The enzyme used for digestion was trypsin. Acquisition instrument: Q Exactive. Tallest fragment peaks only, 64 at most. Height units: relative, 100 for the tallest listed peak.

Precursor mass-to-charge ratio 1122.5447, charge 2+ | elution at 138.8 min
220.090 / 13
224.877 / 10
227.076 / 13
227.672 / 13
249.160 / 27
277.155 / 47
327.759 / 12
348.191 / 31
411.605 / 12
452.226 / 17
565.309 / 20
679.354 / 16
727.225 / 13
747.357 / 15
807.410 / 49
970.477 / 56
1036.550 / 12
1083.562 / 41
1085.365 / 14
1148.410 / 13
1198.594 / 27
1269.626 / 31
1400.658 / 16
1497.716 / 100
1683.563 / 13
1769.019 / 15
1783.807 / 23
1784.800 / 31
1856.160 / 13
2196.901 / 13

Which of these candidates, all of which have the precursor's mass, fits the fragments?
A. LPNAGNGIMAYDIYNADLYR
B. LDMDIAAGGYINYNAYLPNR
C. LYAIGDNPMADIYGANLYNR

C (LYAIGDNPMADIYGANLYNR). How many b and y ions match? 0 for A, 0 for B and 13 for C.

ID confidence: very high
Ion assignments: 452.226: y(3)+ | 565.309: y(4)+ | 679.354: y(5)+ | 807.410: y(7)+ | 970.477: y(8)+ | 1083.562: y(9)+ | 1198.594: y(10)+ | 1269.626: y(11)+ | 1400.658: y(12)+ | 1497.716: y(13)+ | 1783.807: y(16)+ | 277.155: b(2)+ | 348.191: b(3)+ | 249.160: a(2)+ | 1784.800: y(16)+ M+1